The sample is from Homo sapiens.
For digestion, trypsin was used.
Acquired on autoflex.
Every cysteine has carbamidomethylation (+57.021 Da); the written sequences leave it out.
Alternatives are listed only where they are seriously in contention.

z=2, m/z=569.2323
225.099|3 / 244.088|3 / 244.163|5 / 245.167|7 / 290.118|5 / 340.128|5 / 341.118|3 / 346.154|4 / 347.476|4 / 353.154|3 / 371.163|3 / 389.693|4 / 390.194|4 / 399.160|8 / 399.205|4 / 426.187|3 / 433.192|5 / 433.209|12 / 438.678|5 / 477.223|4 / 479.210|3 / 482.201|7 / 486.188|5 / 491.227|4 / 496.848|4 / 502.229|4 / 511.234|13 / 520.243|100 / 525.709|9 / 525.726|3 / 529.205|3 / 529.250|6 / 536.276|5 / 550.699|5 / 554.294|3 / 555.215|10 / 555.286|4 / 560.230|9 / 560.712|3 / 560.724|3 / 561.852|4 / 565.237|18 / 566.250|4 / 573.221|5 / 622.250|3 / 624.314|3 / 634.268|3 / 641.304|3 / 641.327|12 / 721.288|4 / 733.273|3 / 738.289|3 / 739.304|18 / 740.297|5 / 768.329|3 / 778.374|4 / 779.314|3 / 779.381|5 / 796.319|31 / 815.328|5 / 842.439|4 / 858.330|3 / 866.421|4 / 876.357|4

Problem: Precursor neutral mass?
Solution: (m/z − 1.00728) × 2 = 1136.450 Da.

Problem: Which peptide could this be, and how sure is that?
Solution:
1. SSSHSSPGS(ph)PK	0.99

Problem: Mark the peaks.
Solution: 520.243 is p-H3PO4^2+, 796.319 is b9-H3PO4, 739.304 is y7, 565.237 is y5, 641.327 is y7-H3PO4, 433.209 is y9-H3PO4^2+, 555.215 is b6-H2O, 560.230 is p-H2O^2+, 525.709 is y10^2+, 399.160 is b4, 482.201 is y9^2+, 438.678 is y8^2+, 244.163 is y2, 573.221 is b6, 486.188 is b5, 389.693 is y8-H3PO4^2+, 778.374 is y8-H3PO4, 876.357 is y8, 721.288 is y7-H2O, 371.163 is a4, 244.088 is b3-H2O, 560.724 is p-NH3^2+, 858.330 is y8-H2O, 634.268 is y6-H2O, 225.099 is SH internal, 554.294 is y6-H3PO4

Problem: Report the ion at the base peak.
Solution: The m/z 520.243 peak is p-H3PO4^2+, meaning the whole peptide after loss of phosphoric acid.

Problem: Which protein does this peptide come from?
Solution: Zinc finger CCHC domain-containing protein 8 (ZCCHC8, Q6NZY4), residues 419 to 429.

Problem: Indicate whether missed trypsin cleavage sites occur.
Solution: It has none.

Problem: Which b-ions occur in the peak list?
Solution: b4, b5 and b6.